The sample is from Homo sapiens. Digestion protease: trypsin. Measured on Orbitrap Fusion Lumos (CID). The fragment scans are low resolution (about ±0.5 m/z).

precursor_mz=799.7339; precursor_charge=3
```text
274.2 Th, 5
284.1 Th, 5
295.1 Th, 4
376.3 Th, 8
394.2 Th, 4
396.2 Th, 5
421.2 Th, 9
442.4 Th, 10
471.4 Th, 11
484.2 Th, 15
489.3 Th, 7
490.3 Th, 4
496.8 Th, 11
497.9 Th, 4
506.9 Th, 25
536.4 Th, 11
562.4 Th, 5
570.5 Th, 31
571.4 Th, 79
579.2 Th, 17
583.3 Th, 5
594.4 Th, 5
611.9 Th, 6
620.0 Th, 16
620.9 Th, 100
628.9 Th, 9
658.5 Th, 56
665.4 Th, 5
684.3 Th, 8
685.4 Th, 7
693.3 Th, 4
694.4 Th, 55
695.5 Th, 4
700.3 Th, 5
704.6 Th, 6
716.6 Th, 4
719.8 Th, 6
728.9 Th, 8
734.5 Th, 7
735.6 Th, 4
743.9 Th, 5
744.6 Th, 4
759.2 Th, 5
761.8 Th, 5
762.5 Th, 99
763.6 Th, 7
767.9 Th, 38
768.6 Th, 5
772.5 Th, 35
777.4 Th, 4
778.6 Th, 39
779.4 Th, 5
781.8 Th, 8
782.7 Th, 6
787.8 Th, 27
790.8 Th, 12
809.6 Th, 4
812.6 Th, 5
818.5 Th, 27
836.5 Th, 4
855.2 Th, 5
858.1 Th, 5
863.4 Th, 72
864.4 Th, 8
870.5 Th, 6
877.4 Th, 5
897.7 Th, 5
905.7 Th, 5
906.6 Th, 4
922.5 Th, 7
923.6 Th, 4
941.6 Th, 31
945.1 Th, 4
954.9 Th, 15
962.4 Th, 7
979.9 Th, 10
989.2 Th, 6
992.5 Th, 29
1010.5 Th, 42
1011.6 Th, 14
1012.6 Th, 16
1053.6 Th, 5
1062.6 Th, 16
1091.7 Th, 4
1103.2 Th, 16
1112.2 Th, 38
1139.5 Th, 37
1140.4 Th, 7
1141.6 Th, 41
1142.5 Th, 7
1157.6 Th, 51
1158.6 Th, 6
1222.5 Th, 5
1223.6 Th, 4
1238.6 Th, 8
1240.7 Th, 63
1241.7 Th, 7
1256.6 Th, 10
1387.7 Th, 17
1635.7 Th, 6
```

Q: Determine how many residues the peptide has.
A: A total of 19 residues.

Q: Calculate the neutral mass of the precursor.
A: Evaluating 3 × (m/z − 1.00728) gives 2396.180 Da.

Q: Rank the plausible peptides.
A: [TMT6plex]-VISEPGEAEVFM[Oxidation]TPEDFVR (very strong, 99%)

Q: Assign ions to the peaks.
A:
274.2  y2
421.2  y3
442.4  b2
471.4  b7++
506.9  b8++
536.4  y4
562.4  b9-H2O++
570.5  y9-H2O++
571.4  b9++
579.2  y9++
611.9  b10-H2O++
620.0  y10-H2O++
620.9  b10++
628.9  y10++
658.5  b4
665.4  y5
684.3  y11-H2O++
693.3  y11++
694.4  b11++
728.9  y12++
762.5  y6
763.6  y6 isotope
767.9  b12++
809.6  b13-H2O++
812.6  b6
818.5  b13++
858.1  b14-H2O++
863.4  y7
864.4  y7 isotope
870.5  y15++
922.5  b15-H2O++
941.6  b7
979.9  b16-H2O++
989.2  b16++
992.5  y8-H2O
1010.5  y8
1011.6  y8 isotope
1012.6  b8
1053.6  b17-H2O++
1062.6  b17++
1103.2  b18-H2O++
1112.2  b18++
1141.6  b9
1142.5  b9 isotope
1157.6  y9
1158.6  y9 isotope
1240.7  b10
1241.7  b10 isotope
1256.6  y10
1387.7  b11
1635.7  b13

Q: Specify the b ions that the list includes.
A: b2, b4, b6, b7, b8, b9, b10, b11, b12, b13, b16, b17 and b18.